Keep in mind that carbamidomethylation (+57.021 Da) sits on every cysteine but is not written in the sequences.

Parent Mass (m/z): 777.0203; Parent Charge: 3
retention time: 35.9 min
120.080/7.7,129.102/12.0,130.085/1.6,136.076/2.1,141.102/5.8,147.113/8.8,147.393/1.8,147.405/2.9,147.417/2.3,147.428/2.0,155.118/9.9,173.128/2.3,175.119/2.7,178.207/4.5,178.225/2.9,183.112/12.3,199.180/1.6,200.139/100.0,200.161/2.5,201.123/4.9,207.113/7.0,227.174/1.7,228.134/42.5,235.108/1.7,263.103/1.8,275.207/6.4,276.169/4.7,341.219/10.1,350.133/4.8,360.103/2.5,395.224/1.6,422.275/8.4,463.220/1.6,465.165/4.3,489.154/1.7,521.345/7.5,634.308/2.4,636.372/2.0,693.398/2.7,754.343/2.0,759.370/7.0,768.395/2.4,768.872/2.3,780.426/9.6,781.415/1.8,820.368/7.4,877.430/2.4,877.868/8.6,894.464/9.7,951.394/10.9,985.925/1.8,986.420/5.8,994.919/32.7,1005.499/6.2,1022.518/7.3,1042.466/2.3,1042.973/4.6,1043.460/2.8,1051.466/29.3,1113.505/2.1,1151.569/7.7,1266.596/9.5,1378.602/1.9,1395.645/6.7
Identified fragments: 147.113: y1, 275.207: y2, 422.275: y3, 521.345: y4, 636.372: y5, 693.398: y6, 780.426: y7, 894.464: y8, 1022.518: y9, 1151.569: y10, 1266.596: y11, 1395.645: y12, 820.368: y14²⁺, 877.868: y15²⁺, 951.394: y16²⁺, 994.919: y17²⁺, 1051.466: y18²⁺, 228.134: b2, 341.219: b3, 129.102: y1-H2O, 130.085: y1-NH3, 877.430: y8-NH3, 1005.499: y9-NH3, 1378.602: y12-NH3, 985.925: y17-H2O²⁺, 986.420: y17-NH3²⁺, 1042.466: y18-H2O²⁺, 200.139: a2, 173.128: internal IS-CO, 183.112: internal IS-H2O, 199.180: internal II-CO, 201.123: internal IS, 207.113: internal SF-CO, 227.174: internal II, 235.108: internal SF, 263.103: internal FD, 276.169: internal FK, 350.133: internal SFD, 360.103: internal DDE, 463.220: internal ISFD, 465.165: internal SFDD, 489.154: internal DDEE, 120.080: imm(F), 1042.973: y18-H2O²⁺ 13C, 1043.460: y18-H2O²⁺ 13C2
Possible peptides:
  NIISFDDEEDEQNSGDVFKK [99%]
Modified residues: none | Elemental formula: C99H149N25O40 | Calculated monoisotopic mass: 2328.0394 Da | Mass error: -0.1 ppm | Matched intensity: 88% | Precursor neutral mass: 2328.039 Da | Cleavage: one end was not made by the enzyme

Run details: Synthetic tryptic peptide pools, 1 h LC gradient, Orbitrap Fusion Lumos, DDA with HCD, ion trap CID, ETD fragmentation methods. Experimental condition: run type: standard; material: synthetic tryptic peptide pool. Precursors were fragmented using HCD. Origin: chemical peptide synthesis.